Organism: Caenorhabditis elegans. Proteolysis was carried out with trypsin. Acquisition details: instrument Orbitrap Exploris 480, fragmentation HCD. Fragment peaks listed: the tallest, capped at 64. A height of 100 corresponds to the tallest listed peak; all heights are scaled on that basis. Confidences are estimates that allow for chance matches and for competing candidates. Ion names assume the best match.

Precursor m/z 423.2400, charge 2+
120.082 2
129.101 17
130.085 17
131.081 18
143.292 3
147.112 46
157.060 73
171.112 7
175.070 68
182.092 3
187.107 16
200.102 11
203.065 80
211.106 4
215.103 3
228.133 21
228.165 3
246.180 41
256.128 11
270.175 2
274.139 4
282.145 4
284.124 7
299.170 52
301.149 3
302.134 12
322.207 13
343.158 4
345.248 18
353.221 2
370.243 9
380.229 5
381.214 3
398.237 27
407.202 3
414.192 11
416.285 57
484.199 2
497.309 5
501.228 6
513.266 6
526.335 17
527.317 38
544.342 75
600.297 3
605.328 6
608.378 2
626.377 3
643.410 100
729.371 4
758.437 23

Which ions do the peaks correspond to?
147.112 = y1, 246.180 = y2, 345.248 = y3, 416.285 = y4, 544.342 = y5, 643.410 = y6, 322.207 = y6 2+, 758.437 = y7, 203.065 = b2, 302.134 = b3, 501.228 = b5, 600.297 = b6, 129.101 = y1-H2O, 130.085 = y1-NH3, 527.317 = y5-NH3, 284.124 = b3-H2O, 484.199 = b5-NH3, 175.070 = a2, 274.139 = a3, 171.112 = int. AV, 187.107 = int. DV-CO, 200.102 = int. QA, 215.103 = int. DV, 228.133 = int. VQ, 299.170 = int. VQA, 343.158 = int. DVQ, 398.237 = int. VQAV

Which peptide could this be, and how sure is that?
SDVQAVVK [99%]

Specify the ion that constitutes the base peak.
At m/z 643.410: y6, corresponding to the last 6 residues (VQAVVK), charge 1+.